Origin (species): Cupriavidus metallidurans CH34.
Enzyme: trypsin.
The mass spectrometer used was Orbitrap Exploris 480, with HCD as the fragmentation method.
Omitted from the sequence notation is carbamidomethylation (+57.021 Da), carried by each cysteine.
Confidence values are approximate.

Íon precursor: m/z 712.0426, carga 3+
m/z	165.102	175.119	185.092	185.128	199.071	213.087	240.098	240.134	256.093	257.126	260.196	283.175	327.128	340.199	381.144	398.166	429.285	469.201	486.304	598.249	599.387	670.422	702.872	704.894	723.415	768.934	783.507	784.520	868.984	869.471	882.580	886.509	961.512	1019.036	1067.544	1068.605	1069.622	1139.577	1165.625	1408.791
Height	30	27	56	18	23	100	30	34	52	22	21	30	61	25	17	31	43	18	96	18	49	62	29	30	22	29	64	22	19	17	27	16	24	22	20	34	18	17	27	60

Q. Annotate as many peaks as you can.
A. 185.092 a2 | 185.128 internal LA | 213.087 b2 | 257.126 internal NAA | 283.175 internal PGK | 327.128 b3 | 340.199 internal GPGK | 381.144 b4-NH3 | 398.166 b4 | 429.285 y4 | 469.201 b5 | 486.304 y5 | 598.249 b6 | 599.387 y6 | 670.422 y7 | 704.894 y14^2+ | 768.934 y15^2+ | 783.507 y8 | 868.984 y17^2+ | 882.580 y9 | 961.512 y19^2+ | 1019.036 y20^2+ | 1408.791 y14

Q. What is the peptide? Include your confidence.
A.
1) PDNAAEKPDQGEVLAIGPGKK (very high, 99%)

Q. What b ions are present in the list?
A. b2, b3, b4, b5 and b6.

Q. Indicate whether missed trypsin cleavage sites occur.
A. 1 missed: after K20.

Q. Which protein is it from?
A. Co-chaperonin GroES (groES, Q1LQS5), residues 28 to 48.